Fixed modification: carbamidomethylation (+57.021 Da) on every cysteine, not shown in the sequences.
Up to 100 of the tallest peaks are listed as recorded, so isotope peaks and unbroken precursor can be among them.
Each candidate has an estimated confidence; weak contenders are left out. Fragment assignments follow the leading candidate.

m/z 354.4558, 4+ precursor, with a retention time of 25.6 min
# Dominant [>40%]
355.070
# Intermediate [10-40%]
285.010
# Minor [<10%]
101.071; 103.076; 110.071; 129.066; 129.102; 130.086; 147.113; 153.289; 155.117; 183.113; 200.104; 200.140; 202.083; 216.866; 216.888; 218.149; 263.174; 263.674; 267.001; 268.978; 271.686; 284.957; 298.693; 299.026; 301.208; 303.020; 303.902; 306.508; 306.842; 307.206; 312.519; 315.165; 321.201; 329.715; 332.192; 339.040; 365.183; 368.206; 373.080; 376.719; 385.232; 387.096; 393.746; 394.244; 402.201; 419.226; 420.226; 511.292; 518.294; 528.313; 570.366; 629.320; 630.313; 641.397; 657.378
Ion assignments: imm. Q 101.071, b2²⁺ 129.102, y1-NH3 130.086, y1 147.113, y2-H2O 200.140, y2 218.149, y3-NH3 315.165, b6²⁺ 321.201, y3 332.192, b7-NH3²⁺ 376.719, b7²⁺ 385.232, y4-NH3 402.201, y4 419.226, y4+i 420.226, y5 518.294, b5 570.366, y6-NH3 629.320, b6 641.397
Shortlist:
1) KKAEIAQQVSNAK: 99%
Modified residues: none | Precursor mass error: +0.1 ppm | Intensity explained: 13% | Backbone bonds with an ion: 9 of 12 | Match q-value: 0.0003 | Protein match: Immunogenic 23 kDa lipoprotein PG3 (PBR_1942, D8DWB4) | Location: 80-92 | Measured neutral mass: 1413.794 Da

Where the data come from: Sample from Segatella baroniae B14. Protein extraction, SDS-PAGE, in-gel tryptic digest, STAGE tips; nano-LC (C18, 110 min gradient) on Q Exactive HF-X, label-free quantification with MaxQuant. The protein sample was treated with trypsin for digestion. Which fragmentation method? HCD.